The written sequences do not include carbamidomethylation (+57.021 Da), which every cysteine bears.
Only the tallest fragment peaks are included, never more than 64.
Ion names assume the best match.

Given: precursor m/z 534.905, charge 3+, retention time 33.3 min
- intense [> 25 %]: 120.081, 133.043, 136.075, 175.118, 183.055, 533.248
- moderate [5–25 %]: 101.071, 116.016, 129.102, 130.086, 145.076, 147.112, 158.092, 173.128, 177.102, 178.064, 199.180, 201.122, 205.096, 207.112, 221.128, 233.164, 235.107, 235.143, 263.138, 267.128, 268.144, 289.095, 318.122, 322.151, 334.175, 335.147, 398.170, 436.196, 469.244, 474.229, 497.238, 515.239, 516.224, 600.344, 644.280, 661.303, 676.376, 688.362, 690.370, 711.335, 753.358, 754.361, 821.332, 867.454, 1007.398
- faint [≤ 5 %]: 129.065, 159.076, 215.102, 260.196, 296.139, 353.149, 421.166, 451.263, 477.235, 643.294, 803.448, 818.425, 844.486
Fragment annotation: y1 +R = 175.118 | y2 +C = 335.147 | y3 +T = 436.196 | y4 +P = 533.248 | y4²⁺ = 267.128 | y5 +Q = 661.303 | y6 +C = 821.332 | y8 +DA = 1007.398 | b2 +YA = 235.107 | b3 +Y = 398.170 | b4 +V = 497.238 | b6 +VD = 711.335 | y1-NH3 = 158.092 | y2-NH3 = 318.122 | y4-H2O = 515.239 | y4-NH3 = 516.224 | y5-H2O = 643.294 | y5-NH3 = 644.280 | y5-H2O²⁺ = 322.151 | a2 = 207.112 | a4 = 469.244 | int. VD = 215.102 | int. YV-CO = 235.143 | int. YV = 263.138 | int. CQ = 289.095 | int. AYV = 334.175 | int. YVVD = 477.235 | immonium Q = 101.071 | immonium C(cam) = 133.043 | immonium Y = 136.075
Possible peptides:
* YAYVVDACQPTCR, 99%
PTMs: only the fixed ones
Formula: C68H103N19O22S2
Backbone bonds with an ion: 11 of 12
Precursor neutral mass: 1601.693 Da
Order taken from the database: Y1-A2

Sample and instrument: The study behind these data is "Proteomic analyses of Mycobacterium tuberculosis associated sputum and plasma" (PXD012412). Species listed for the study: Mycobacterium tuberculosis and Homo sapiens. Conditions of this sample: extract: FASP tryptic digest. Proteolysis was carried out with trypsin. Fragment spectra were generated by HCD and measured on Q Exactive.